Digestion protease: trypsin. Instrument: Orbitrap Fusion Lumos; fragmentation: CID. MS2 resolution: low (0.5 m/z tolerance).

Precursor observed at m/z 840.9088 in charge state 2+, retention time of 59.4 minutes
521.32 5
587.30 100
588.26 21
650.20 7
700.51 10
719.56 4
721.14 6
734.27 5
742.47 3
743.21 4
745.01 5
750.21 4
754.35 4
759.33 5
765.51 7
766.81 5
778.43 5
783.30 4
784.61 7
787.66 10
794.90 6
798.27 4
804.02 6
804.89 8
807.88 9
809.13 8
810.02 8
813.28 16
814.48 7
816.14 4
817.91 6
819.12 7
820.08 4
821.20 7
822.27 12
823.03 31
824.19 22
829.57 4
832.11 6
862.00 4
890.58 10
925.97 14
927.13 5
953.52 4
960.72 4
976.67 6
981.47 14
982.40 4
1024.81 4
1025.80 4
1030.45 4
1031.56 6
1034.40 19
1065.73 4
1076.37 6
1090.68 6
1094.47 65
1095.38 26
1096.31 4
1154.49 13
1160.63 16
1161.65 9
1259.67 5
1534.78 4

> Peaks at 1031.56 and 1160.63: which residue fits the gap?
The step is 129.07; glutamate (E) has residue mass 129.04 and matches it.

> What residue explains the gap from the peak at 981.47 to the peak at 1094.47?
The observed gap, 113.00, agrees with the residue mass of leucine or isoleucine (L/I), 113.08.

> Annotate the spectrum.
587.30: y5
1094.47: b9
1095.38: b9 13C
588.26: y5 13C
1160.63: y10
981.47: b8
700.51: y6
1161.65: y10 13C
650.20: b5
721.14: b6
1031.56: y9
1076.37: b9-H2O
1259.67: y11
521.32: b4
982.40: b8 13C
1534.78: b13

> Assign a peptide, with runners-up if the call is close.
1) M[+31.9898]EEVEAM[+15.9949]LLPETLK (0.90)

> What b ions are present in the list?
b4, b5, b6, b8, b9 and b13.

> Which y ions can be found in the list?
y5, y6, y9, y10 and y11.

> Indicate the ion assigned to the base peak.
m/z 587.30 is assigned as y5, that is, the last 5 residues (PETLK), charge 1+.

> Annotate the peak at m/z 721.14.
That's b6 at m/z 721.14, in other words the first 6 residues (MEEVEA), charge 1+.